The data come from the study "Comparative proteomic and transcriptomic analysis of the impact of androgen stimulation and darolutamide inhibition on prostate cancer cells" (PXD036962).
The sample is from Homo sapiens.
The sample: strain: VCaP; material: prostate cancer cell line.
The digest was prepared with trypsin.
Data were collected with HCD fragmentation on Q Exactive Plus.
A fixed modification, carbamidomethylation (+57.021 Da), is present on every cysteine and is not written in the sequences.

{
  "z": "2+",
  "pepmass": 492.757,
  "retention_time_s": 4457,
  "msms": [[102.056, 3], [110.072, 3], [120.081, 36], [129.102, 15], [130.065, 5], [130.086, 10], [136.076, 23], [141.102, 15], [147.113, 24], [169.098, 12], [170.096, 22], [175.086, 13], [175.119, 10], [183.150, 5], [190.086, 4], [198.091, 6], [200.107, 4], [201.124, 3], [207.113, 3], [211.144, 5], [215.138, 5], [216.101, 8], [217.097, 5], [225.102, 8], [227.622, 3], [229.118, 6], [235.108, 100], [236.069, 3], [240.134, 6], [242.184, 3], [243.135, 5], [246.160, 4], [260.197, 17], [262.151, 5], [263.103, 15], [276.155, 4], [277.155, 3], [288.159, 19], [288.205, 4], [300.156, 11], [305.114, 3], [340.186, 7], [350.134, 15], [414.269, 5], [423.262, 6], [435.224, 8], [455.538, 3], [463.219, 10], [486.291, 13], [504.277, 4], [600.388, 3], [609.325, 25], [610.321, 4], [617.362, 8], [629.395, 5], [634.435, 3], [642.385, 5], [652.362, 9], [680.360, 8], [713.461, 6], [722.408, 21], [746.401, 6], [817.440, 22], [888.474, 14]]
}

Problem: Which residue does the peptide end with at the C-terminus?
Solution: Lysine [K].

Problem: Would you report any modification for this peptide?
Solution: None.

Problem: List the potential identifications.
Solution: DFIDAYLK
P(correct): 0.95
Could also be: -

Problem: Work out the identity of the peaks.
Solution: 120.081: imm F, 129.102: y(1)-18, 130.086: y(1)-17, 136.076: imm Y, 147.113: y(1), 201.124: ID-28 internal, 229.118: ID internal, 235.108: a(2), 260.197: y(2), 263.103: b(2), 277.155: YL internal, 300.156: IDA internal, 350.134: DAY internal, 423.262: y(3), 463.219: IDAY internal, 609.325: y(5), 722.408: y(6)

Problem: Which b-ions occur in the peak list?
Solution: b2.

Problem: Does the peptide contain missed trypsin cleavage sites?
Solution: No site was missed.